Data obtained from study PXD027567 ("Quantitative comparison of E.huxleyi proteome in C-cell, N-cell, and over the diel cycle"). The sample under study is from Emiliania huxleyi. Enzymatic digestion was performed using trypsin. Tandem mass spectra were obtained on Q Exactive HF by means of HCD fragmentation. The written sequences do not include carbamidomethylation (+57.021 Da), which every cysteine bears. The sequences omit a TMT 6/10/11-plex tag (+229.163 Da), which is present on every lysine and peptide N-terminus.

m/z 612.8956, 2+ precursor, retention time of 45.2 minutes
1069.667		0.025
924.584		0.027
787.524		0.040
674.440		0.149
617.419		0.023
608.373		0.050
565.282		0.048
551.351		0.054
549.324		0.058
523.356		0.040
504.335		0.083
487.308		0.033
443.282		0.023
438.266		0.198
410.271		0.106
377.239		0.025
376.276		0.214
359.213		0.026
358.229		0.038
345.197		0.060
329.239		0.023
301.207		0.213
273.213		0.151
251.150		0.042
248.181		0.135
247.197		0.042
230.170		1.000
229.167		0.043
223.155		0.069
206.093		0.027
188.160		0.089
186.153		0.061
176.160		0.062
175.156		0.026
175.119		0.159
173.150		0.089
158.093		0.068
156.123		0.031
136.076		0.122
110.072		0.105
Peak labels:
  376.276 y(1) +K
  504.335 y(2) +Q
  617.419 y(3) +I
  674.440 y(4) +G
  787.524 y(5) +I
  924.584 y(6) +H
  301.207 b(1) +A
  438.266 b(2) +H
  551.351 b(3) +I
  608.373 b(4) +G
  487.308 y(2)-17
  273.213 a(1)
  410.271 a(2)
  523.356 a(3)
  110.072 imm. H
  230.170 intact tag
Putative peptide: AHIGIQK, 99%
Mods: only the fixed ones; Chemical formula: C50[13C]8H99N13[15N]2O13; Explained intensity: 64%; Bonds covered: 6 of 6; Observed mass: 1223.777 Da